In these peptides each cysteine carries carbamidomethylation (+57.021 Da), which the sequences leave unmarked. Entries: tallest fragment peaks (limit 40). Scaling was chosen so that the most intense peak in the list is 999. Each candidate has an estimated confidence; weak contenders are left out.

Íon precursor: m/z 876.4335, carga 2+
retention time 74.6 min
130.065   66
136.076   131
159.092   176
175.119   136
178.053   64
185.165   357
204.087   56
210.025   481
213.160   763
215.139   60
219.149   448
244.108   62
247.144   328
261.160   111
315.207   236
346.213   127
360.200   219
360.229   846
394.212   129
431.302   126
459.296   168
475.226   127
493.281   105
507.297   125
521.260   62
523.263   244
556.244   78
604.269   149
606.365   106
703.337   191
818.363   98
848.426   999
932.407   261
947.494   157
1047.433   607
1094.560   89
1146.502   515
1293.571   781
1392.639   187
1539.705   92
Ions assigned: y1 at 175.119 | a2 at 185.165 | b2 at 213.160 | internal-FV-CO at 219.149 | internal-FV at 247.144 | internal-LF at 261.160 | internal-VFV at 346.213 | y3 at 360.200 | b3 at 360.229 | internal-FVF at 394.212 | a4 at 431.302 | b4 at 459.296 | y4 at 475.226 | internal-FVFV at 493.281 | internal-LFVF at 507.297 | y5 at 604.269 | b5 at 606.365 | y6 at 703.337 | y7 at 818.363 | y8 at 932.407 | y9 at 1047.433 | y10 at 1146.502 | y11 at 1293.571 | y12 at 1392.639 | y13 at 1539.705
Call: VLFVFVDNDVEDNAR
P(correct): 99%
Mods: none
Chemical formula: C78H118N20O26
Precursor mass error: -0.1 ppm
Matched intensity: 71%
Bond coverage: 12 of 14
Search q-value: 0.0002
Protein's organism: Porites lobata
Observed mass: 1750.852 Da
Order not shown by the fragments: V1-L2, N13-A14

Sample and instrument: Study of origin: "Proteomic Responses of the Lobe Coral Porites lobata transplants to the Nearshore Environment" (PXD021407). The sample material stems from Porites lobata. Experimental condition: material: coral fragment; extract: host S9 post-mitochondrial protein fraction, tryptic digest. The sample was digested using trypsin. Which instrument and fragmentation? Q Exactive and HCD.